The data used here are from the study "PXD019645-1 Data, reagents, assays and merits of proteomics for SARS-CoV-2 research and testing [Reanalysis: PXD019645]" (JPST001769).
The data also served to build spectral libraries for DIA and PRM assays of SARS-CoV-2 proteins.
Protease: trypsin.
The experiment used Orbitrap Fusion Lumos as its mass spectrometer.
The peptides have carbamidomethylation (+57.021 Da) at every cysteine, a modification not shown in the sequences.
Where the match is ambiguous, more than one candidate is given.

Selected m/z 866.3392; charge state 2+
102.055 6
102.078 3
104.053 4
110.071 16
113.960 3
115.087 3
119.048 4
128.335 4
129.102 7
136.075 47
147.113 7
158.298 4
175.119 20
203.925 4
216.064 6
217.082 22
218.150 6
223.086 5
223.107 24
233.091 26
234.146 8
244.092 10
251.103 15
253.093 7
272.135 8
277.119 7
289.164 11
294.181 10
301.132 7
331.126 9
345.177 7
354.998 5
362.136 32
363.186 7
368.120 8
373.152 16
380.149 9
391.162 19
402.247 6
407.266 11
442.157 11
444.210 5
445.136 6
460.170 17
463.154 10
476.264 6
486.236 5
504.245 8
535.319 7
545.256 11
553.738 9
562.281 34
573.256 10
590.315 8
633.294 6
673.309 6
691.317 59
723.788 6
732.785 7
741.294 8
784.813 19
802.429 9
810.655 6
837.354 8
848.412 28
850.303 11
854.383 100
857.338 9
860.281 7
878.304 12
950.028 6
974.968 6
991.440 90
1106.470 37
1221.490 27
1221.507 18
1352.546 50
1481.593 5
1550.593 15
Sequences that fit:
1. YSEMDDHYECLNR | confident
Modified residues: only the fixed ones
Elemental formula: C71H102N20O27S2
Monoisotopic mass: 1730.6665 Da
Mass error: -1.5 ppm
Explained intensity: 71%
Cleavages seen: 12 of 12
Fragment ions:
- y1, 175.119
- y2, 289.164
- y3, 402.247
- y4, 562.281
- y5, 691.317
- y6, 854.383
- y7, 991.440
- y8, 1106.470
- y8 2+, 553.738
- y9, 1221.490
- y10, 1352.546
- y11, 1481.593
- y11 2+, 741.294
- y12 2+, 784.813
- b2, 251.103
- b3, 380.149
- b7, 878.304
- y2-NH3, 272.135
- y4-NH3, 545.256
- y5-H2O, 673.309
- y6-NH3, 837.354
- y11-NH3 2+, 732.785
- y12-H2O, 1550.593
- b2-H2O, 233.091
- b3-H2O, 362.136
- b7-H2O, 860.281
- a2, 223.107
- a7, 850.303
- precursor-H2O 2+, 857.338
- internal SE, 217.082
- internal DH, 253.093
- internal HY, 301.132
- internal DDH, 368.120
- internal SEMD, 463.154
- imm. E, 102.055
- imm. M, 104.053
- imm. H, 110.071
- imm. Y, 136.075